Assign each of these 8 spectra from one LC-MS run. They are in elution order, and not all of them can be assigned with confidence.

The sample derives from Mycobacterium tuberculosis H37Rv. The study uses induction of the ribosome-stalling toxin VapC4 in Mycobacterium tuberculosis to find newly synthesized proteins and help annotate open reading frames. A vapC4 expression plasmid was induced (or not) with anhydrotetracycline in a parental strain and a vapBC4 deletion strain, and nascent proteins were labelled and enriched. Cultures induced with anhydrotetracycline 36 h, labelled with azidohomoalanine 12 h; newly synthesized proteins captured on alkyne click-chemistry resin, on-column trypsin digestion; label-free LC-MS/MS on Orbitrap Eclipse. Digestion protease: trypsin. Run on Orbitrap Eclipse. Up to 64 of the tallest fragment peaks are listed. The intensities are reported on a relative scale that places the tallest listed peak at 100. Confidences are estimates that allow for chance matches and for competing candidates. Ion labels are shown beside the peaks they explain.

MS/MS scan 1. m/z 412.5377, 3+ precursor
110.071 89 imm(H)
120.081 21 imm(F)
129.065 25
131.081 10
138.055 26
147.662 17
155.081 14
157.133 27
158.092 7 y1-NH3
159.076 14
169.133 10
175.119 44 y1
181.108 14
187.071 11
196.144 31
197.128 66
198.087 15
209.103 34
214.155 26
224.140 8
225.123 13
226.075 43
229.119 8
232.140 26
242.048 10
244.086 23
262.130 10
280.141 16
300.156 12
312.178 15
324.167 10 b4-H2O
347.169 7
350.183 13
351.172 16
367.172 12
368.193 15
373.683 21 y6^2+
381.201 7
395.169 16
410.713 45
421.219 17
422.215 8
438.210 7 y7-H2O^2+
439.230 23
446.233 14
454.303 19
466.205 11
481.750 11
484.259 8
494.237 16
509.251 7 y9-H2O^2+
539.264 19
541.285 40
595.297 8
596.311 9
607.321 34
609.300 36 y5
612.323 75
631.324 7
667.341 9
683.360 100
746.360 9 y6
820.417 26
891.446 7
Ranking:
- QAAAFHGEFTR picked at isotope +1 | tentative, 50%

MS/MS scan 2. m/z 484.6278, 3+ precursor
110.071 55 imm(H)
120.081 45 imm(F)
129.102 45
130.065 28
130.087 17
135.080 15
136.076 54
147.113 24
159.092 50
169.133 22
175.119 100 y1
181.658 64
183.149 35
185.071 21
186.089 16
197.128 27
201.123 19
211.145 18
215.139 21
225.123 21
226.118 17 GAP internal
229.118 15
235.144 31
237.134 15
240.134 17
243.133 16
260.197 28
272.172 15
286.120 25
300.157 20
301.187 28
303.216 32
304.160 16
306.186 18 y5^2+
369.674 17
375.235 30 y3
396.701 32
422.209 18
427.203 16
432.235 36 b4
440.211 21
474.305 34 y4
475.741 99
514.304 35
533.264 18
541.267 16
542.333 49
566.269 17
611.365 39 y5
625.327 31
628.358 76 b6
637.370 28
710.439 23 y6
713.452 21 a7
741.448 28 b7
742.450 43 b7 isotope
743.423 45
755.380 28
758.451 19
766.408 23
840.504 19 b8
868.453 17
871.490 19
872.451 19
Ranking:
- RFGAPVIVHVVTR picked at isotope +1 | firm, 99%
Modified residues: none; Calculated mass: 1449.8569 Da; Matched intensity: 31%; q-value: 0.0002; Protein: 1-deoxy-D-xylulose-5-phosphate synthase (dxs, P9WNS3); Residues: 267-279

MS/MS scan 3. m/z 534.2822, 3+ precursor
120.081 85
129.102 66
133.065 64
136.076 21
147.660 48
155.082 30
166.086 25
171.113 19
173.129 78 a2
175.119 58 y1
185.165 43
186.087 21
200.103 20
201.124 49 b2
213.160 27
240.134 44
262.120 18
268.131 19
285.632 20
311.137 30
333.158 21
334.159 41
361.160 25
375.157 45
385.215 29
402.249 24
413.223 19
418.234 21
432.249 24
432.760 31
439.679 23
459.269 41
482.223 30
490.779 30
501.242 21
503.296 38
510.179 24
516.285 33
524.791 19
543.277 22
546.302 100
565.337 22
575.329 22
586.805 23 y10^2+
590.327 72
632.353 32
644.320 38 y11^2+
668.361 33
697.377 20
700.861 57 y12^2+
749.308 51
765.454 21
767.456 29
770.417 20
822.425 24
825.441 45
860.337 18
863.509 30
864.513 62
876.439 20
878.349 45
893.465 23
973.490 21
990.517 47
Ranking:
- SLLDQEGRDDLALR | fair, 75%

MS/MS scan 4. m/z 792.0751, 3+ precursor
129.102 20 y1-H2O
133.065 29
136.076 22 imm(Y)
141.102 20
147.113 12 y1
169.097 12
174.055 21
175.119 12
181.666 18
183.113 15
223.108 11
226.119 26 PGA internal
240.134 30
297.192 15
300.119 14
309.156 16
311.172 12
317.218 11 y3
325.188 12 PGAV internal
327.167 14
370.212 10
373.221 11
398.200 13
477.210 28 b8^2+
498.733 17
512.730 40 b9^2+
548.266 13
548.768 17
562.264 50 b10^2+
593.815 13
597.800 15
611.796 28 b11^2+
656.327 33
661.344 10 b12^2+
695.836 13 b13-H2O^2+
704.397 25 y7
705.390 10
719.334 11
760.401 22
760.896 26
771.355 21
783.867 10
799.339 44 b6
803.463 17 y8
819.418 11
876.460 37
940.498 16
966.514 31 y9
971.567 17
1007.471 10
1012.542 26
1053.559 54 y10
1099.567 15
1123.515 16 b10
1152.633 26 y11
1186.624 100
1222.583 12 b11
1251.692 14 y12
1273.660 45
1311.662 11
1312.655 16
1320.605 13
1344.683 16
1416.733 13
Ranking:
- AW[Dioxidation]KDEHPGAVVVSYVNTTAAVK | good, 85%
Modified residues: dioxidation on W2; Calculated mass: 2373.1965 Da; Matched intensity: 38%; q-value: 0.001; Protein: Quinolinate synthase (nadA, P9WJK1); Residues: 127-148

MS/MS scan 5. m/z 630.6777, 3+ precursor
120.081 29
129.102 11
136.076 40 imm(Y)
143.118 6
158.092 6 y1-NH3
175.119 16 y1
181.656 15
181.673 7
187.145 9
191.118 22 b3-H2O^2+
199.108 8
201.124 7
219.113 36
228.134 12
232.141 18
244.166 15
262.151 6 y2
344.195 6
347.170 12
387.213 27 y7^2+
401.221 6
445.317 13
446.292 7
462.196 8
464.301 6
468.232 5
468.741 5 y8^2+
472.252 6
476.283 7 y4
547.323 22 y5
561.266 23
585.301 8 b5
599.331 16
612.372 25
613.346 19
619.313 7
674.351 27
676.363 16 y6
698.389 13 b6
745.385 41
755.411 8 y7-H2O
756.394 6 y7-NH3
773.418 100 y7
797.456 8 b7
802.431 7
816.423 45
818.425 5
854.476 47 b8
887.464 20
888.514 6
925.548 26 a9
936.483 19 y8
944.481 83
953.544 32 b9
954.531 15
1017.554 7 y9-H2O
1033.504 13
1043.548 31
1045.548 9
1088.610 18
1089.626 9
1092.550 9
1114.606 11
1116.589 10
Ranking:
- LREGELVGVYPEATISR picked at isotope +1 | firm, 99%
Modified residues: none; Calculated mass: 1888.0054 Da; Matched intensity: 39%; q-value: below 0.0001; Protein: Possible acyltransferase (Rv3815c, O07808); Residues: 106-122

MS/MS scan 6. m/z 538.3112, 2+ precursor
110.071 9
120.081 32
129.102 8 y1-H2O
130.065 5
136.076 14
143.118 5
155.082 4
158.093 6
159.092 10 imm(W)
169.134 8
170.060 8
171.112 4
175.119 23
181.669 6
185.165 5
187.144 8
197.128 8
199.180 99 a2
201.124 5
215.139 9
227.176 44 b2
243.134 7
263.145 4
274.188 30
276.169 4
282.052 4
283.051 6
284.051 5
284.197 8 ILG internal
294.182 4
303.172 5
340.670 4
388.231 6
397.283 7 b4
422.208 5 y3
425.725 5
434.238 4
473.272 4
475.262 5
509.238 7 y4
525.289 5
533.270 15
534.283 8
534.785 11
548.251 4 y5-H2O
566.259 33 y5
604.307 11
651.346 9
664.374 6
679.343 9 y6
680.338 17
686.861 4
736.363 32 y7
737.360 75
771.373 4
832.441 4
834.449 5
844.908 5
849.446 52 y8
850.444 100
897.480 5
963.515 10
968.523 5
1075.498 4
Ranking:
- LILGIGSGW[Dioxidation]K | good, 85%
Modified residues: dioxidation on W9; Calculated mass: 1074.6073 Da; Matched intensity: 36%; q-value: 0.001; Protein: Possible oxidoreductase (Rv0044c, P71701); Residues: 109-118

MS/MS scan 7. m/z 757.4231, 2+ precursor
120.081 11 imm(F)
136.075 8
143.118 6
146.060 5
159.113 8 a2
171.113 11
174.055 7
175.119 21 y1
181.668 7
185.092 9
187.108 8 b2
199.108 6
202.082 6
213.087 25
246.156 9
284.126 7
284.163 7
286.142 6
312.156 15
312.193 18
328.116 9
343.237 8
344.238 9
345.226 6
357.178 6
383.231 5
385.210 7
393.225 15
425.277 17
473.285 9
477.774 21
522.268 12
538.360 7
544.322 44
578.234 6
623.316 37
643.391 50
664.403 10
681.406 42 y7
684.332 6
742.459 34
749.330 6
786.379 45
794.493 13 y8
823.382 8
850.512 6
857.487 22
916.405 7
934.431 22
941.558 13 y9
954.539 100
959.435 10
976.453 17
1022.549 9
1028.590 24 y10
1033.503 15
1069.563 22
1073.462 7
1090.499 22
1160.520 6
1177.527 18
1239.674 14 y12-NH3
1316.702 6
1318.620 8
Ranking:
- SVADLSFLPAGAIPR | good, 90%
Modified residues: none; Calculated mass: 1512.8300 Da; Matched intensity: 16%; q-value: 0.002; Protein: Acyl-AMP synthetase (fadD31, I6Y7V6); Residues: 583-597

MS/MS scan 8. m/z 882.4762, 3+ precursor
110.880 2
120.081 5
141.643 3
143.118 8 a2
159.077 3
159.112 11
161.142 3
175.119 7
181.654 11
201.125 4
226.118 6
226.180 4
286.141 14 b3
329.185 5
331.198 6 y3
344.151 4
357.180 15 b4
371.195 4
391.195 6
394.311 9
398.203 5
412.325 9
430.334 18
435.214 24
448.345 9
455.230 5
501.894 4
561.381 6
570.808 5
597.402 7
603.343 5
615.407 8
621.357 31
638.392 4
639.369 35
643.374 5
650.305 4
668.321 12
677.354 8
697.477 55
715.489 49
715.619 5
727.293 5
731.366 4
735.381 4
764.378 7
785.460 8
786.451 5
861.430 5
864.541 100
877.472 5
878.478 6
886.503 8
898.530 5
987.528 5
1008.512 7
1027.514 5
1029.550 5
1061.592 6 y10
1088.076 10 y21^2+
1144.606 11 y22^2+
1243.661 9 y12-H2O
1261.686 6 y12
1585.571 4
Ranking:
- AVDAITTGLGWVQAAETVVVM[Oxidation]GKPSK picked at isotope +1 | tentative, 60%